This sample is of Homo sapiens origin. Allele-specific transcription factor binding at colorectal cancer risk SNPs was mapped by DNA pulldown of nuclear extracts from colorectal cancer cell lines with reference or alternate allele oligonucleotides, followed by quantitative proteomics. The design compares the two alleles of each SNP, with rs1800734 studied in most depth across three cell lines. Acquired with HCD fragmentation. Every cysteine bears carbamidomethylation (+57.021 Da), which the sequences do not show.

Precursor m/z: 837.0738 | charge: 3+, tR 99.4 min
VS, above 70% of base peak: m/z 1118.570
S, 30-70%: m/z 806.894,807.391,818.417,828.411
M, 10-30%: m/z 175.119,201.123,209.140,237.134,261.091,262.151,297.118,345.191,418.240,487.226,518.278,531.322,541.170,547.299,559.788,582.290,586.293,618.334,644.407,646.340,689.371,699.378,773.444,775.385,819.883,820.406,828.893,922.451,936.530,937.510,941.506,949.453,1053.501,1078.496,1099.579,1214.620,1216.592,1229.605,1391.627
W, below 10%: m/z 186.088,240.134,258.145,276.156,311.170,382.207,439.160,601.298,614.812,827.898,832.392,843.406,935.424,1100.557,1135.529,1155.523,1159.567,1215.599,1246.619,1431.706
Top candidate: HVPAAAAAEMEGQQPVFEQLEEK
Reliability: 99%
Alternative assignments: nothing close
Theoretical neutral mass: 2508.1955 Da | Intensity explained: 48% | Source protein: Sec1 family domain-containing protein 2 (SCFD2, Q8WU76) | Position in protein: 117-139 | Organism: Homo sapiens | Precursor neutral mass: 2508.200 Da | Order not shown by the fragments: H1-V2, P3-A6, P15-V16, L20-E21, E22-K23
Identified fragments: 186.088 (int. GQ), 209.140 (a2+), 237.134 (b2+), 240.134 (int. PAA), 258.145 (y2-H2O+), 261.091 (int. EM), 276.156 (y2+), 311.170 (int. PAAA), 345.191 (b8++), 382.207 (int. PAAAA), 518.278 (y4+), 547.299 (b6+), 559.788 (y9++), 601.298 (int. PVFEQ), 614.812 (y10-H2O++), 618.334 (b7+), 646.340 (y5+), 689.371 (b8+), 775.385 (y6+), 818.417 (b9+), 922.451 (y7+), 949.453 (b10+), 1078.496 (b11+), 1100.557 (y9-H2O+), 1118.570 (y9+), 1135.529 (b12+), 1229.605 (y10-NH3+), 1246.619 (y10+), 1391.627 (b14+), 1431.706 (y12+)